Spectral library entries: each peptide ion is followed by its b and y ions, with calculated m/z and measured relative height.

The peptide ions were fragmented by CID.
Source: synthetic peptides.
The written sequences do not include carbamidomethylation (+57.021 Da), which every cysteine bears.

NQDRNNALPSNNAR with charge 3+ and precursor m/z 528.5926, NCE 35
(329.667,470) = y6^2
(386.209,40) = y7^2
(407.184,200) = b7^2
(463.726,670) = b8^2
(512.252,20) = b9^2
(561.274,20) = y5
(658.327,1000) = y6
(671.335,30) = y12^2
(771.411,40) = y7
(813.360,60) = b7
(926.444,170) = b8

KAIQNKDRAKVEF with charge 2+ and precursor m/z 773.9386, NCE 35
(295.129,50) = y2
(394.197,20) = y3
(477.778,30) = b8^2
(513.296,150) = b9^2
(522.292,60) = y4
(553.801,80) = y9^2
(555.325,20) = b5
(577.344,450) = b10^2
(593.329,10) = y5
(617.831,720) = y10^2
(626.878,790) = b11^2
(674.373,470) = y11^2
(683.420,360) = b6
(691.399,1000) = b12^2
(709.891,270) = y12^2
(749.430,360) = y6
(798.447,80) = b7
(864.457,140) = y7
(992.552,20) = y8
(1025.585,120) = b9
(1106.595,160) = y9
(1153.680,210) = b10
(1234.654,100) = y10
(1252.748,40) = b11
(1347.738,20) = y11

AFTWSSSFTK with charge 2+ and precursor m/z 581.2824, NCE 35
(219.113,230) = b2
(248.160,30) = y2
(320.160,240) = b3
(395.229,60) = y3
(472.230,640) = y8^2
(482.261,130) = y4
(506.240,110) = b4
(545.764,70) = y9^2
(569.293,190) = y5
(593.272,50) = b5
(656.325,600) = y6
(680.304,50) = b6
(767.336,30) = b7
(842.404,570) = y7
(914.404,40) = b8
(943.452,1000) = y8
(1015.452,60) = b9

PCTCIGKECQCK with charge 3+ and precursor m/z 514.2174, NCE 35
(258.091,120) = b2
(307.143,50) = y2
(359.138,50) = b3
(426.689,50) = y6^2
(435.202,30) = y3
(455.199,110) = y7^2
(473.710,60) = b8^2
(519.169,40) = b4
(553.725,20) = b9^2
(591.757,120) = y9^2
(595.233,140) = y4
(617.754,30) = b10^2
(632.253,80) = b5
(642.281,1000) = y10^2
(689.275,60) = b6
(697.770,30) = b11^2
(722.296,930) = y11^2
(724.275,230) = y5
(817.370,30) = b7
(852.370,40) = y6
(909.392,90) = y7
(1022.476,20) = y8

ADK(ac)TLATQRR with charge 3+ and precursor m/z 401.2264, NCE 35
(187.071,70) = b2
(280.667,20) = y4^2
(286.158,10) = b5^2
(316.185,100) = y5^2
(357.177,130) = b3
(372.727,210) = y6^2
(423.251,680) = y7^2
(458.225,10) = b4
(508.304,1000) = y8^2
(565.817,330) = y9^2
(571.309,110) = b5

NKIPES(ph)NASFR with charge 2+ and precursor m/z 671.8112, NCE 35
(243.145,200) = b2
(322.187,50) = y2
(356.229,660) = b3
(409.219,50) = y3
(445.674,40) = y7^2
(453.282,10) = b4
(480.257,30) = y4
(494.200,20) = y8^2
(550.742,30) = y9^2
(582.325,40) = b5
(594.299,80) = y5
(614.790,180) = y10^2
(749.323,10) = b6
(761.298,40) = y6
(890.340,210) = y7
(934.403,20) = b8
(987.393,1000) = y8
(1100.477,180) = y9
(1168.503,20) = b10

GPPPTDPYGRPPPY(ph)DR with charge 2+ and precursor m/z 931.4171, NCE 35
(290.146,10) = y2
(450.235,20) = b5
(565.262,140) = b6
(568.280,10) = b11^2
(600.763,110) = y9^2
(616.807,30) = b12^2
(630.228,10) = y4
(649.290,90) = y10^2
(662.314,10) = b7
(727.281,30) = y5
(757.327,50) = y12^2
(805.854,270) = y13^2
(824.334,180) = y6
(825.378,70) = b8
(844.361,50) = b15^2
(854.380,410) = y14^2
(882.399,1000) = b9
(902.906,20) = y15^2
(1037.456,10) = y8
(1038.500,140) = b10
(1200.520,20) = y9
(1232.606,10) = b12
(1297.573,490) = y10
(1412.599,20) = y11
(1572.688,20) = b14
(1610.700,90) = y13
(1687.715,40) = b15

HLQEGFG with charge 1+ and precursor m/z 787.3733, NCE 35
(223.108,20) = y2
(251.150,110) = b2
(280.129,20) = y3
(379.209,110) = b3
(409.172,30) = y4
(508.251,300) = b4
(537.230,320) = y5
(565.273,220) = b5
(650.314,80) = y6
(712.341,1000) = b6

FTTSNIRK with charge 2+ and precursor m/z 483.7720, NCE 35
(147.113,16) = y1
(249.123,254) = b2
(303.214,79) = y2
(309.190,32) = y5^2
(359.714,793) = y6^2
(410.238,556) = y7^2
(416.298,143) = y3
(437.203,16) = b4
(530.341,159) = y4
(617.373,349) = y5
(718.421,1000) = y6
(819.468,95) = y7
(820.431,159) = b7